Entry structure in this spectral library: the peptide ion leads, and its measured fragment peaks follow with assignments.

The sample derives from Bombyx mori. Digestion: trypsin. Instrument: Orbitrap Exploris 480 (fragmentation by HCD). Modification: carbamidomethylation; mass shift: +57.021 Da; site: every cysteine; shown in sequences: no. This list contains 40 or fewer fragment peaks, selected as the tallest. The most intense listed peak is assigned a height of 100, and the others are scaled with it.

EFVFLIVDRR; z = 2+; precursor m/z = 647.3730
136.077 12
158.094 10 y1-NH3
175.120 100 y1
219.151 12 int. FV-CO
231.115 18
247.146 17 int. FV
249.125 80 a2
259.109 23 b2-H2O
261.161 12 int. FL
277.120 98 b2
296.198 12
313.216 18
314.194 16 y2-NH3
322.189 45
326.173 11
331.223 91 y2
358.178 18 b3-H2O
376.189 39 b3
388.221 15
505.248 12 b4-H2O
509.818 10
523.257 14 b4
528.294 16 y4-NH3
582.851 13 y9++
584.345 19
630.339 21
636.342 15 b5
638.368 16 precursor-H2O++
638.872 25 precursor-H2O++ iso1
640.394 12 y5-H2O
641.379 28 y5-NH3
658.404 11 y5
754.465 29 y6-NH3
771.485 11 y6
833.457 15
900.551 12 y7-H2O
901.534 37 y7-NH3
918.556 13 y7
1000.611 10
1137.635 12
Estimated confidence: 99%

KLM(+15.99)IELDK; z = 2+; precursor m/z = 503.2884
110.072 10
120.082 19
129.103 100 y1-H2O
130.087 34 y1-NH3
136.077 10
147.114 43 y1
157.098 6
175.121 10
183.151 8
187.145 5
195.151 23
197.166 11
211.146 5
223.145 12
226.056 5
226.120 8
243.136 5
244.132 5 y2-H2O
244.167 16
261.128 11
262.142 26 y2
325.226 5 b3-CH4SO
375.227 12 y3
390.173 7 int. M(+15.99)IE
439.256 5
447.262 5
471.296 9
486.257 9 y4-H2O
494.775 8 precursor-NH3++
617.354 9 y5
619.308 9
631.354 9 b5
700.393 22 y6-CH4SO
704.369 5
764.393 14 y6
766.379 18
795.469 7 b7-CH4SO
813.479 21 y7-CH4SO
859.466 7 b7
877.477 13 y7
Estimated confidence: 99%

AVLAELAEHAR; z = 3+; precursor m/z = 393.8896
128.108 24
129.103 9
130.087 5
141.103 6
143.119 29 a2
146.064 100
147.114 7
157.135 11
169.098 6
171.114 10 b2
173.093 5
174.059 4
175.120 7 y1
185.130 14
199.109 4
201.088 7
213.143 4
216.135 6
234.146 19
241.139 6
241.192 4
259.149 36
268.132 4
287.144 9
314.173 5
317.184 4
335.195 9
383.217 6 y3
414.238 9
432.248 40
485.275 10
503.286 56
512.262 6 y4
519.256 13
583.299 14 y5
616.371 16
632.340 9
696.383 11 y6
825.426 8 y7
896.465 5 y8
Estimated confidence: 99%

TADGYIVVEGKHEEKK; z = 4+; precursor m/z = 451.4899
169.135 29
171.150 22
173.093 16 b2
175.120 32
185.166 17
186.125 9
187.088 45
197.130 12
201.125 14
207.078 16
213.161 93
215.140 10
226.120 14
241.157 24
243.136 9
275.209 9 y2
278.151 20
297.195 11
338.183 9
353.184 32
424.261 10
433.217 14
434.228 11
480.214 13 a5
483.759 10 y8-H2O++
490.190 11 b5-H2O
492.761 9 y8++
508.206 10 b5
533.292 11 y4
534.267 57
542.296 12 y9++
542.798 17
586.778 10
620.306 29
621.298 10 b6
645.299 16
663.310 100
670.356 12 y5
855.471 12 y7
984.517 10 y8
Estimated confidence: 99%

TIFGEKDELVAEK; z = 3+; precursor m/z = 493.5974
159.093 9
169.135 3
177.103 2 int. FG-CO
183.114 23
185.166 3
187.145 100 a2
201.125 5
205.099 6 int. FG
211.109 3
215.140 11 b2
240.136 6
252.110 2
258.146 9 y2-H2O
276.158 6 y2
333.195 7
347.195 12 y3
358.161 2 int. DEL
432.264 2
446.265 4 y4
464.243 2
466.263 3 y8++
521.773 2 y9-H2O++
559.287 5
577.266 2
589.303 2
632.829 13 y11++
688.398 4 y6
706.310 4
746.388 2
790.413 4
791.405 4 b7
803.419 10 y7
819.394 7
820.387 4
890.451 2
918.463 4
931.524 4 y8
989.501 2
1117.581 3 y10
1118.571 3
Estimated confidence: 99%